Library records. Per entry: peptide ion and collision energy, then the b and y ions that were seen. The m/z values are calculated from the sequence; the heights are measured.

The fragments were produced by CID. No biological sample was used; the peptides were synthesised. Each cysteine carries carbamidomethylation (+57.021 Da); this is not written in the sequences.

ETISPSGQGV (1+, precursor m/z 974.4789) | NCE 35
544.273 ; intensité 999 y6 / 631.305 ; intensité 715 y7 / 800.378 ; intensité 267 b8 / 744.389 ; intensité 103 y8 / 857.400 ; intensité 84 b9 / 615.298 ; intensité 27 b6 / 672.320 ; intensité 25 b7 / 447.220 ; intensité 16 y5 / 360.188 ; intensité 9 y4 / 431.214 ; intensité 8 b4
528.266 ; intensité 6 b5 / 845.436 ; intensité 6 y9 / 303.166 ; intensité 5 y3 / 344.182 ; intensité 1 b3

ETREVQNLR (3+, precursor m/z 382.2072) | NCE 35
402.246 ; intensité 999 y3 / 530.305 ; intensité 465 y4 / 372.188 ; intensité 387 b6^2+ / 265.656 ; intensité 197 y4^2+ / 308.158 ; intensité 182 b5^2+ / 288.203 ; intensité 180 y2 / 175.119 ; intensité 163 y1 / 485.751 ; intensité 124 b8^2+ / 315.190 ; intensité 50 y5^2+ / 508.286 ; intensité 37 y8^2+
387.199 ; intensité 32 b3 / 516.241 ; intensité 26 b4 / 615.310 ; intensité 20 b5 / 231.098 ; intensité 11 b2 / 743.368 ; intensité 2 b6 / 758.416 ; intensité 1 y6

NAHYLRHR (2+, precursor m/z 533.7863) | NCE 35
892.454 ; intensité 999 b7 / 441.246 ; intensité 598 y6^2+ / 175.119 ; intensité 444 y1 / 755.395 ; intensité 380 b6 / 312.178 ; intensité 308 y2 / 486.210 ; intensité 252 b4 / 476.765 ; intensité 197 y7^2+ / 744.426 ; intensité 164 y5 / 446.730 ; intensité 157 b7^2+ / 468.279 ; intensité 151 y3
323.146 ; intensité 145 b3 / 581.363 ; intensité 118 y4 / 599.294 ; intensité 92 b5 / 300.150 ; intensité 36 b5^2+ / 372.717 ; intensité 31 y5^2+ / 881.485 ; intensité 27 y6 / 378.201 ; intensité 15 b6^2+ / 186.087 ; intensité 14 b2 / 291.185 ; intensité 14 y4^2+ / 952.522 ; intensité 4 y7

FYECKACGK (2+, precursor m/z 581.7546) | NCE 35
852.370 ; intensité 999 y7 / 723.328 ; intensité 586 y6 / 508.220 ; intensité 474 y8^2+ / 508.702 ; intensité 474 b8^2+ / 311.139 ; intensité 280 b2 / 435.202 ; intensité 259 y4 / 563.297 ; intensité 192 y5 / 364.165 ; intensité 138 y3 / 426.689 ; intensité 131 y7^2+ / 959.375 ; intensité 108 b7
440.182 ; intensité 91 b3 / 799.344 ; intensité 85 b6 / 1016.396 ; intensité 70 b8 / 362.167 ; intensité 61 y6^2+ / 204.134 ; intensité 57 y2 / 728.307 ; intensité 53 b5 / 600.212 ; intensité 49 b4 / 1015.434 ; intensité 43 y8 / 400.176 ; intensité 19 b6^2+ / 480.191 ; intensité 8 b7^2+
218.105 ; intensité 4 y4^2+ / 282.152 ; intensité 3 y5^2+

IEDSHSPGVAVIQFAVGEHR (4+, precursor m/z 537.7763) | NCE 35
613.836 ; intensité 999 y11^2+ / 528.783 ; intensité 909 y9^2+ / 740.407 ; intensité 897 y14^2+ / 740.875 ; intensité 897 b14^2+ / 498.242 ; intensité 618 y4 / 667.341 ; intensité 561 b13^2+ / 597.310 ; intensité 521 y5 / 597.648 ; intensité 521 y17^3+ / 243.134 ; intensité 396 b2 / 578.317 ; intensité 361 y10^2+
497.235 ; intensité 314 b10^2+ / 668.347 ; intensité 281 y6 / 669.284 ; intensité 265 b6 / 335.146 ; intensité 245 b6^2+ / 815.416 ; intensité 229 y7 / 472.241 ; intensité 205 y8^2+ / 783.923 ; intensité 173 y15^2+ / 568.637 ; intensité 169 y16^3+ / 408.212 ; intensité 163 y7^2+ / 441.220 ; intensité 156 y3
658.662 ; intensité 147 b19^3+ / 546.770 ; intensité 147 b11^2+ / 776.394 ; intensité 147 b15^2+ / 691.881 ; intensité 136 y13^2+ / 922.427 ; intensité 134 b9 / 409.560 ; intensité 117 y11^3+ / 312.178 ; intensité 114 y2 / 445.193 ; intensité 97 b4 / 993.464 ; intensité 96 b10 / 663.370 ; intensité 86 y12^2+
603.312 ; intensité 83 b12^2+ / 358.161 ; intensité 76 b3 / 299.159 ; intensité 75 y5^2+ / 442.582 ; intensité 74 y12^3+ / 582.252 ; intensité 70 b5 / 352.858 ; intensité 70 y9^3+ / 823.358 ; intensité 66 b8 / 1092.532 ; intensité 64 b11 / 943.474 ; intensité 57 y8 / 291.630 ; intensité 56 b5^2+
412.183 ; intensité 44 b8^2+ / 249.625 ; intensité 26 y4^2+ / 175.119 ; intensité 19 y1 / 383.672 ; intensité 16 b7^2+ / 385.880 ; intensité 15 y10^3+ / 1056.558 ; intensité 15 y9 / 852.452 ; intensité 14 y16^2+ / 825.928 ; intensité 14 b16^2+ / 156.593 ; intensité 10 y2^2+ / 766.337 ; intensité 8 b7
221.114 ; intensité 7 y3^2+ / 854.439 ; intensité 6 b17^2+ / 1205.616 ; intensité 6 b12 / 315.163 ; intensité 3 y8^3+ / 953.482 ; intensité 2 y18^2+ / 272.477 ; intensité 2 y7^3+ / 1155.627 ; intensité 2 y10 / 1226.664 ; intensité 1 y11 / 987.489 ; intensité 1 b19^2+ / 1382.754 ; intensité 1 y13
1551.780 ; intensité 1 b15 / 1325.732 ; intensité 1 y12

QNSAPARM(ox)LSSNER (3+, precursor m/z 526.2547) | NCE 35
588.793 ; intensité 999 y10^2+ / 667.828 ; intensité 222 y12^2+ / 505.237 ; intensité 164 y4 / 592.269 ; intensité 117 y5 / 624.312 ; intensité 76 y11^2+ / 540.267 ; intensité 38 y9^2+ / 493.248 ; intensité 29 b9^2+ / 580.280 ; intensité 27 b11^2+ / 705.353 ; intensité 20 y6 / 725.369 ; intensité 20 b7
243.109 ; intensité 18 b2 / 724.849 ; intensité 14 y13^2+ / 701.823 ; intensité 11 b13^2+ / 418.204 ; intensité 10 y3 / 426.698 ; intensité 8 y7^2+ / 175.119 ; intensité 7 y1 / 330.141 ; intensité 6 b3 / 401.178 ; intensité 5 b4 / 852.388 ; intensité 4 y7 / 353.180 ; intensité 3 y6^2+
304.162 ; intensité 3 y2 / 536.764 ; intensité 2 b10^2+ / 872.404 ; intensité 1 b8 / 569.268 ; intensité 1 b6 / 363.188 ; intensité 1 b7^2+ / 253.122 ; intensité 1 y4^2+

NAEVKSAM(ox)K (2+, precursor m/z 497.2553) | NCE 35
452.217 ; intensité 999 y4 / 440.234 ; intensité 873 y8^2+ / 679.381 ; intensité 873 y6 / 580.312 ; intensité 740 y5 / 808.423 ; intensité 694 y7 / 315.130 ; intensité 598 b3 / 315.166 ; intensité 598 b6^2+ / 414.198 ; intensité 489 b4 / 186.087 ; intensité 444 b2 / 404.715 ; intensité 380 y7^2+
847.398 ; intensité 377 b8 / 294.148 ; intensité 332 y2 / 365.185 ; intensité 249 y3 / 147.113 ; intensité 207 y1 / 424.203 ; intensité 183 b8^2+ / 340.194 ; intensité 165 y6^2+ / 290.660 ; intensité 162 y5^2+ / 629.325 ; intensité 134 b6 / 542.293 ; intensité 134 b5 / 700.362 ; intensité 110 b7
879.460 ; intensité 42 y8

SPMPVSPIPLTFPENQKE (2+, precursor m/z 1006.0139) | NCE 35
1202.605 ; intensité 999 y10 / 848.451 ; intensité 830 y15^2+ / 744.352 ; intensité 669 y6 / 1412.742 ; intensité 552 y12 / 1267.676 ; intensité 493 b12 / 809.423 ; intensité 433 b8 / 1499.774 ; intensité 401 y13 / 913.971 ; intensité 352 y16^2+ / 891.421 ; intensité 294 y7 / 1695.895 ; intensité 187 y15
992.468 ; intensité 154 y8 / 1120.607 ; intensité 148 b11 / 750.391 ; intensité 118 y13^2+ / 696.339 ; intensité 112 b7 / 962.498 ; intensité 106 y17^2+ / 932.487 ; intensité 95 b17^2+ / 906.475 ; intensité 95 b9 / 512.254 ; intensité 80 b5 / 1019.559 ; intensité 78 b10 / 706.875 ; intensité 61 y12^2+
658.348 ; intensité 61 y11^2+ / 599.286 ; intensité 56 b6 / 1493.771 ; intensité 53 b14 / 1315.689 ; intensité 53 y11 / 518.257 ; intensité 49 y4 / 1598.842 ; intensité 41 y14 / 1735.872 ; intensité 40 b16 / 1607.814 ; intensité 37 b15 / 1826.936 ; intensité 35 y16 / 553.280 ; intensité 33 y9^2+
601.806 ; intensité 32 y10^2+ / 647.299 ; intensité 28 y5 / 1105.552 ; intensité 25 y9 / 316.133 ; intensité 21 b3 / 1364.728 ; intensité 13 b13 / 404.214 ; intensité 13 y3 / 413.185 ; intensité 11 b4

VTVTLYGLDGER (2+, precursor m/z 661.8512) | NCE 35
809.379 ; intensité 999 y7 / 646.315 ; intensité 679 y6 / 1023.511 ; intensité 238 y9 / 476.210 ; intensité 196 y4 / 514.324 ; intensité 177 b5 / 922.463 ; intensité 171 y8 / 561.793 ; intensité 134 y10^2+ / 589.294 ; intensité 115 y5 / 1122.579 ; intensité 106 y10 / 361.183 ; intensité 103 y3
962.519 ; intensité 77 b9 / 677.387 ; intensité 71 b6 / 847.492 ; intensité 57 b8 / 401.239 ; intensité 52 b4 / 734.408 ; intensité 34 b7 / 1148.583 ; intensité 32 b11 / 612.317 ; intensité 20 y11^2+ / 201.123 ; intensité 15 b2 / 1019.541 ; intensité 14 b10 / 304.162 ; intensité 11 y2
461.735 ; intensité 9 y8^2+ / 512.259 ; intensité 7 y9^2+ / 1223.627 ; intensité 6 y11 / 300.192 ; intensité 6 b3 / 405.193 ; intensité 2 y7^2+

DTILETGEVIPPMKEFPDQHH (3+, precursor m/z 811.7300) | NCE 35
681.817 ; intensité 999 y11^2+ / 995.970 ; intensité 376 y17^2+ / 1052.512 ; intensité 370 y18^2+ / 931.449 ; intensité 365 y16^2+ / 880.925 ; intensité 276 y15^2+ / 1071.557 ; intensité 142 b10 / 738.359 ; intensité 136 y12^2+ / 633.274 ; intensité 94 y5 / 633.290 ; intensité 94 y10^2+ / 958.473 ; intensité 81 b9
1109.054 ; intensité 72 y19^2+ / 787.893 ; intensité 72 y13^2+ / 852.414 ; intensité 46 y14^2+ / 673.340 ; intensité 45 b6 / 572.293 ; intensité 41 b5 / 909.385 ; intensité 36 y7 / 827.424 ; intensité 33 b15^2+ / 443.250 ; intensité 32 b4 / 330.166 ; intensité 28 b3 / 780.342 ; intensité 26 y6
1037.480 ; intensité 25 y8 / 536.221 ; intensité 17 y4 / 859.404 ; intensité 16 b8 / 519.244 ; intensité 14 y8^2+ / 1362.626 ; intensité 14 y11 / 421.194 ; intensité 12 y3 / 390.675 ; intensité 9 y6^2+ / 1168.520 ; intensité 8 y9 / 1168.610 ; intensité 8 b11 / 584.764 ; intensité 7 y9^2+
900.958 ; intensité 5 b16^2+ / 455.196 ; intensité 5 y7^2+ / 317.141 ; intensité 3 y5^2+ / 949.484 ; intensité 2 b17^2+ / 1396.703 ; intensité 2 b13 / 293.136 ; intensité 2 y2 / 1159.578 ; intensité 2 y20^2+ / 1265.573 ; intensité 1 y10 / 1265.662 ; intensité 1 b12 / 1524.798 ; intensité 1 b14

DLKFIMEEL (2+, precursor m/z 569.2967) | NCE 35
617.366 ; intensité 999 b5 / 521.228 ; intensité 856 y4 / 1006.491 ; intensité 808 b8 / 877.449 ; intensité 722 b7 / 503.749 ; intensité 667 b8^2+ / 748.406 ; intensité 654 b6 / 781.380 ; intensité 521 y6 / 504.282 ; intensité 483 b4 / 909.475 ; intensité 339 y7 / 390.187 ; intensité 332 y3
261.145 ; intensité 197 y2 / 357.213 ; intensité 176 b3 / 229.118 ; intensité 110 b2 / 439.228 ; intensité 77 b7^2+ / 634.312 ; intensité 69 y5 / 455.241 ; intensité 48 y7^2+ / 511.783 ; intensité 45 y8^2+ / 309.186 ; intensité 2 b5^2+ / 1022.559 ; intensité 1 y8